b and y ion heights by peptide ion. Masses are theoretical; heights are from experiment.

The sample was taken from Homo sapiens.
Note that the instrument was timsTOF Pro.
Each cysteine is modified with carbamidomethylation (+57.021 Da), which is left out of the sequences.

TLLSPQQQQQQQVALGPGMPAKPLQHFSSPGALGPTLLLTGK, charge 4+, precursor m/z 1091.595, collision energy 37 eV
415.255,100 <b4+>
619.379,67 <y13++>
215.139,53 <b2+>
1393.275,53 <y28++>
1165.665,50 <y23++>
328.223,46 <b3+>
779.946,46 <y16++>
899.556,41 <y9+>
1012.640,39 <y10+>
1280.659,39 <b11+>
768.425,37 <b7+>
542.342,36 <y11++>
1428.794,33 <y29++>
640.366,31 <b6+>
745.482,31 <y7+>
305.182,29 <y3+>
662.895,27 <y14++>
1024.542,25 <b9+>
1336.733,24 <y27++>
1324.783,23 <y14+>
1308.223,22 <y26++>
418.266,22 <y4+>
896.484,21 <b8+>
842.535,20 <y8+>
1152.601,19 <b10+>
848.475,19 <y17++>
1237.751,18 <y13+>
531.350,15 <y5+>

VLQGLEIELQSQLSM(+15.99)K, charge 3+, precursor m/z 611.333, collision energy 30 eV
709.355,100 <y6+>
640.366,88 <b6+>
511.324,81 <b5+>
1321.667,59 <y11+>
753.451,52 <b7+>
837.413,46 <y7+>
381.180,41 <y3+>
494.264,21 <y4+>
882.493,9 <b8+>

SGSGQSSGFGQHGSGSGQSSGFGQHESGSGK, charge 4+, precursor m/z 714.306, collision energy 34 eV
351.164,100 <y7++>
937.904,93 <y20++>
589.265,82 <y12++>
1177.523,76 <y12+>
886.401,67 <y9+>
1030.444,66 <y22++>
701.321,63 <y7+>
829.380,59 <y8+>
632.781,57 <y13++>
435.220,55 <y5+>
564.262,53 <y6+>
1090.491,52 <y11+>
504.205,44 <b6+>